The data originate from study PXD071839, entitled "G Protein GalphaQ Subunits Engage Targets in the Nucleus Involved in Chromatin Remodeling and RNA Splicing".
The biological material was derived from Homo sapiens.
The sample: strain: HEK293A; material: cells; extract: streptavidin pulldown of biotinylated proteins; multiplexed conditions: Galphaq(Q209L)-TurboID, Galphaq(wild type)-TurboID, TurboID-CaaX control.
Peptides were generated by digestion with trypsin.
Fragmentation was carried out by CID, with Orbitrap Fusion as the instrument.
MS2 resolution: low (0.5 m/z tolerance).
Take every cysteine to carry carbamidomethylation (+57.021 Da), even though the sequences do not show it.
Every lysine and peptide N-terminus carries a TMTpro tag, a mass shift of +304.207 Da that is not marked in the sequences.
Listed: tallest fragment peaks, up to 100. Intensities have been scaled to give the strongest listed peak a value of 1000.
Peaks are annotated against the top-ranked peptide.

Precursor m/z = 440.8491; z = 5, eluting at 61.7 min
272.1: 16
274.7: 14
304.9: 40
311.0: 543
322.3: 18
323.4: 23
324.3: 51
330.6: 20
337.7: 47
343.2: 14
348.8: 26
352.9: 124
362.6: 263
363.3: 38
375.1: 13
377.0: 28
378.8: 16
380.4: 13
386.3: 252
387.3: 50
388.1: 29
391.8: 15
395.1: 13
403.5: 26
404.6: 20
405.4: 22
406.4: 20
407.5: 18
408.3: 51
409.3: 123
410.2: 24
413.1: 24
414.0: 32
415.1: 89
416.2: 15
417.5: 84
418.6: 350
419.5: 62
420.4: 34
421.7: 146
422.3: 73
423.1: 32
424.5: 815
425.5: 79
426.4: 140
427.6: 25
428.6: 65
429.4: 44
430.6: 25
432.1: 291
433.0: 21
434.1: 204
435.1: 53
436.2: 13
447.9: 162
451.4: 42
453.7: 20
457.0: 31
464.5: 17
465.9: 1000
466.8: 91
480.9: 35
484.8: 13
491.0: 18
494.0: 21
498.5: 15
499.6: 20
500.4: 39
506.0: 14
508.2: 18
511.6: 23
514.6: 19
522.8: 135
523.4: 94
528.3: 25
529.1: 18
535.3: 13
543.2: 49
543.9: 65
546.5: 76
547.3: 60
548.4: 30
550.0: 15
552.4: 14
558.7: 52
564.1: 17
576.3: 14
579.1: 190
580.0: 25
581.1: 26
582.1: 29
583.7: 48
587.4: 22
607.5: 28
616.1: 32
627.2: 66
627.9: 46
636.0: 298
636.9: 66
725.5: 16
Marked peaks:
352.9 y3++
417.5 y4++
465.9 y5++
522.8 y6++
421.7 b4++
362.6 b6+++
579.1 b7++
386.3 b7+++
636.0 b8++
424.5 b8+++ or a1
Candidates:
1. FRPHQDANPEKPR (prob. 95%)
Modified residues: only the fixed ones
Precursor mass error: -3.0 ppm
Bond coverage: 6 of 12
Protein: Cell surface hyaluronidase CEMIP2 (CEMIP2, Q9UHN6)
Residues: 757-769
Observed mass: 2199.209 Da
Residues the ladder does not order: F1-H4, Q5-D6, K11-R13